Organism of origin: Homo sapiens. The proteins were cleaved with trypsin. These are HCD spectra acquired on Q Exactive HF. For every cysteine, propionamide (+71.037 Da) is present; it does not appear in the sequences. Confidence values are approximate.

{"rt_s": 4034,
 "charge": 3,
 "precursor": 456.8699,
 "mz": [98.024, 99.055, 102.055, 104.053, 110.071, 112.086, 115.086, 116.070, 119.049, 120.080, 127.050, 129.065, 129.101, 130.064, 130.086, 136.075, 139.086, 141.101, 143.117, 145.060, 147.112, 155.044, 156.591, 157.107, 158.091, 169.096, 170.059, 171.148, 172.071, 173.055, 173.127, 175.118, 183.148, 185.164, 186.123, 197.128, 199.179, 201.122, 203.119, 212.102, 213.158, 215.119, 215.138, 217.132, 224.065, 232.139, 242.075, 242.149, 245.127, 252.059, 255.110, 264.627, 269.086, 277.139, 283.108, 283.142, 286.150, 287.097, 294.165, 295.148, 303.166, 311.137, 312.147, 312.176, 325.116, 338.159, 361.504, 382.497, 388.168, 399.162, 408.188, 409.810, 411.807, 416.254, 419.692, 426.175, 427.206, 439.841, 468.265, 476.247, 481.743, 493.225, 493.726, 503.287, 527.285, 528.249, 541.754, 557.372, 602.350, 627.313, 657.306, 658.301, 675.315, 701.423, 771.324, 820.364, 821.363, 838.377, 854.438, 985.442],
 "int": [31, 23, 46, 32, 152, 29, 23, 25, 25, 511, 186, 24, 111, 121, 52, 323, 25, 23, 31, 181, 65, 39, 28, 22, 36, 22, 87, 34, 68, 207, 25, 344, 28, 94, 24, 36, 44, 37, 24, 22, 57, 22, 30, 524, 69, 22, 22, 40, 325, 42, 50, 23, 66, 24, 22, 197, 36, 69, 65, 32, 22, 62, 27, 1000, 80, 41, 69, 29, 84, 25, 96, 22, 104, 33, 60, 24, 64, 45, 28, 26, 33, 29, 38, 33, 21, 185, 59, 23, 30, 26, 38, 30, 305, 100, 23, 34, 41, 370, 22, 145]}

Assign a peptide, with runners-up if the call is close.
DGNPFYFTDHR (99%)

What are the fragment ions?
312.176 = y2, 217.132 = int PF-CO, 120.080 = imm F, 838.377 = y6, 175.118 = y1, 245.127 = int PF, 136.075 = imm Y, 675.315 = y5, 173.055 = b2, 283.142 = int FY-CO, 528.249 = y4, 145.060 = a2, 110.071 = imm H, 985.442 = y7, 408.188 = int PFY, 361.504 = y8 3+, 287.097 = b3, 172.071 = int GN, 269.086 = b3-H2O, 294.165 = y2-H2O, 427.206 = y3, 311.137 = int FY, 419.692 = y6 2+, 541.754 = y8 2+, 338.159 = y5 2+, 155.044 = b2-H2O, 657.306 = y5-H2O, 158.091 = y1-NH3, 820.364 = y6-H2O, 295.148 = y2-NH3, 112.086 = imm R-NH3, 493.225 = y7 2+, 156.591 = y2 2+, 771.324 = int PFYFTD, 264.627 = y4 2+, 212.102 = int NP, 157.107 = y1-H2O